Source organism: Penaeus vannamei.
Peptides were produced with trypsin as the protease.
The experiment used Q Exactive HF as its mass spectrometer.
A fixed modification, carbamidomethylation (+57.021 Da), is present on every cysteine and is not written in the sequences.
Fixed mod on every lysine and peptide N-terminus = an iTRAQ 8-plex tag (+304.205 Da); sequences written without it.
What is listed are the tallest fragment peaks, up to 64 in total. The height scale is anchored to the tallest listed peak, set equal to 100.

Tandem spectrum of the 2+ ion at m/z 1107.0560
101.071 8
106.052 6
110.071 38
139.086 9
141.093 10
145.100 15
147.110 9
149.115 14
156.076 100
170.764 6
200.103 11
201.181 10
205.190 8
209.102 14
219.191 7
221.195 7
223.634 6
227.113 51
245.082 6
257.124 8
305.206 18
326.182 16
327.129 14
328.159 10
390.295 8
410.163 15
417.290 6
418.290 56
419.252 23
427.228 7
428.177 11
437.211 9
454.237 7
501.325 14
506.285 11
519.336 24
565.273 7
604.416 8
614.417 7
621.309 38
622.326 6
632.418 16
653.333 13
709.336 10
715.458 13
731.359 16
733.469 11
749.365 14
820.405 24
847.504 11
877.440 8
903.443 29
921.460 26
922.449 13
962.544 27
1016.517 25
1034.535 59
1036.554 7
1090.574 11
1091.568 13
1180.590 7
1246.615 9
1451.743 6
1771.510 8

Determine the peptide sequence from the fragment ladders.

The precursor is at m/z 1107.0560, its charge is 2+, and its neutral mass is 2212.097 Da.

y series | from C-terminus | start H2O + H+ (19.018):
y1 156.076: +137.058 = H
y2 227.113: +71.037 = A
y3 326.182: +99.069 = V
y4 454.237: +128.055 = Q
y6 653.333: +199.096 = perhaps A + Q (order unknown)
What remains between the final y ion and the whole peptide (MH+)? 1559.77 = a gap, not read here

b series, read from the N-terminus, beginning at a proton (1.007):
b1 419.252: +418.245 = N with the terminal +304.21
b2 506.285: +87.033 = S
b3 621.309: +115.024 = D
b4 749.365: +128.056 = Q
b5 820.405: +71.040 = A
b6 921.460: +101.055 = T
b7 1034.535: +113.075 = L/I
b9 1246.615: +212.080 = perhaps D + P (order unknown)

From b 1246.615, y 653.333 and the neutral mass: 314.16 = a gap, not read here

Reading, N- to C-terminus: NSDQATL(212.080 Da)(314.16 Da)(199.096 Da)QVAH (unresolved stretches are given as masses). Leu and Ile weigh the same, so both are written L.

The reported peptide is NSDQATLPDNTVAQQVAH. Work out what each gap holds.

212.080: PD, 212.080 by calculation
314.16: NTV, 314.159 by calculation
199.096: AQ, 199.096 by calculation
The whole peptide comes to 2212.103 Da, against 2212.097 measured.

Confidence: 99%
Peaks accounted for: {"y1": 156.076, "y2": 227.113, "y3": 326.182, "y4": 454.237, "y6": 653.333, "b1": 419.252, "b2": 506.285, "b3": 621.309, "b4": 749.365, "b5": 820.405, "b6": 921.460, "b7": 1034.535, "b9": 1246.615, "y2-H2O": 209.102, "y4-NH3": 437.211, "y5-NH3": 565.273, "b4-H2O": 731.359, "b6-H2O": 903.443, "b7-H2O": 1016.517, "internal-QA": 200.103, "internal-QQ": 257.124, "internal-PDN": 327.129, "internal-AQQ": 328.159, "internal-VAQQ": 427.228, "internal-PDNT": 428.177, "Imm-Q": 101.071, "Imm-H": 110.071}